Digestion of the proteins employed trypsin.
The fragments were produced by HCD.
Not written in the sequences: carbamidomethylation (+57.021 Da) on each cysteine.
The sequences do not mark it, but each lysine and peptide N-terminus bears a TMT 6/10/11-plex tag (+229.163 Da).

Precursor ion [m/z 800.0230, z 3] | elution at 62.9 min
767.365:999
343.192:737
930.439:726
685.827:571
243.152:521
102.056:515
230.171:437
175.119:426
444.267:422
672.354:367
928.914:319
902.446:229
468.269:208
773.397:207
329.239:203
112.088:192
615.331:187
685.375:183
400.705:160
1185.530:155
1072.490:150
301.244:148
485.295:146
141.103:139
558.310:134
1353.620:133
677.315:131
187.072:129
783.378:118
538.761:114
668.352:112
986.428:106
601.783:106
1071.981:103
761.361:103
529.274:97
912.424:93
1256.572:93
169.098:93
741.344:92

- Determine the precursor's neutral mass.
  2397.047 Da, from (m/z − 1.00728) × 3.

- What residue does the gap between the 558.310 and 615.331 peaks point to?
  That is a gap of 57.021, so it matches glycine (G) (residue mass 57.021).

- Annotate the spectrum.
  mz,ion
102.056,imm. E
112.088,imm. R-NH3
141.103,internal PA-CO
169.098,internal PA
175.119,y1
187.072,internal GE
230.171,cleaved tag
243.152,y4 2+
301.244,a1
329.239,b1
343.192,y6 2+
400.705,y7 2+
444.267,b2
468.269,y4-NH3
485.295,y4
538.761,y9 2+
558.310,b4
601.783,y11-H3PO4 2+
615.331,b5
668.352,y6-NH3
672.354,b6
685.375,y6
685.827,y13-H3PO4 2+
767.365,parent-H3PO4 3+
902.446,a8
912.424,b8-H2O
928.914,y19-H3PO4 2+
930.439,b8
986.428,y20-H3PO4 2+

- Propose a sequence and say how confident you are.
  VDGGGGEEPAGS[Phospho]FEDAEGPRR
ID confidence: high

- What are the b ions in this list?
  b1, b2, b4, b5, b6 and b8.

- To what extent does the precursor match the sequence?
  The m/z should be 800.0218 in theory, so the error is +1.4 ppm.

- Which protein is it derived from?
  Potassium/sodium hyperpolarization-activated cyclic nucleotide-gated channel 1 (Hcn1, O88704), residues 58 to 78.